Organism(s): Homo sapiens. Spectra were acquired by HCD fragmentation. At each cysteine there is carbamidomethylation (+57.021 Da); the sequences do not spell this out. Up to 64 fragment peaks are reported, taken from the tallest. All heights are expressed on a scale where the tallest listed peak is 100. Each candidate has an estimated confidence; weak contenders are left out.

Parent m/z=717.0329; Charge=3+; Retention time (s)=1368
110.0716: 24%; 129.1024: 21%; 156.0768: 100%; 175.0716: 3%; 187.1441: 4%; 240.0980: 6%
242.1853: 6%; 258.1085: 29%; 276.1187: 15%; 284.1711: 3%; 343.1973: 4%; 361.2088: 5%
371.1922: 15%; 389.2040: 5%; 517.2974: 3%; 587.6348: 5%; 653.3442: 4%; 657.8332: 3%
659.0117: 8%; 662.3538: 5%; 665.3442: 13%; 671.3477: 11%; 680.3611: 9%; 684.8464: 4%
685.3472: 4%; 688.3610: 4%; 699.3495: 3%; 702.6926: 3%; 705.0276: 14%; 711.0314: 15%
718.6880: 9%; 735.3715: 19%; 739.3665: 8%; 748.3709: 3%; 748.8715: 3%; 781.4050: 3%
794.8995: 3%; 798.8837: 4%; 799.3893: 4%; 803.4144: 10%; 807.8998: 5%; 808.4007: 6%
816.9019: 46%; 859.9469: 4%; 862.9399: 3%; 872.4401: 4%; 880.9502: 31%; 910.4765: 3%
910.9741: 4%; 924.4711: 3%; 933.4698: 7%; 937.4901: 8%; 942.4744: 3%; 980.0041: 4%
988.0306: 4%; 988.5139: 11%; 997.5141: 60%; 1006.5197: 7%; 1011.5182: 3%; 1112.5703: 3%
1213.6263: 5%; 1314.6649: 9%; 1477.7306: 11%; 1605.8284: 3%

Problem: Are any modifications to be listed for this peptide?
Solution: Modifications to report: none.

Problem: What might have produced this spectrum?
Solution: SSTIKYTTTSSSSRKSYKH, confident

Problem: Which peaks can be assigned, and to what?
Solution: H immonium (110.0716), y1 (156.0768), b2 (175.0716), IK internal (242.1853), b3-18 (258.1085), b3 (276.1187), y2 (284.1711), a4 (361.2088), b4-18 (371.1922), b4 (389.2040), b5 (517.2974), y17^3+ (659.0117), b6 (680.3611), y12^2+ (684.8464), y12^2+ isotope (685.3472), p-18^3+ (711.0314), y13^2+ (735.3715), b7 (781.4050), y14-18^2+ (807.8998), y14-18^2+ isotope (808.4007), y14^2+ (816.9019), y15-17^2+ (872.4401), y15^2+ (880.9502), b17^2+ (933.4698), y16^2+ (937.4901), b18-18^2+ (988.5139), b18^2+ (997.5141)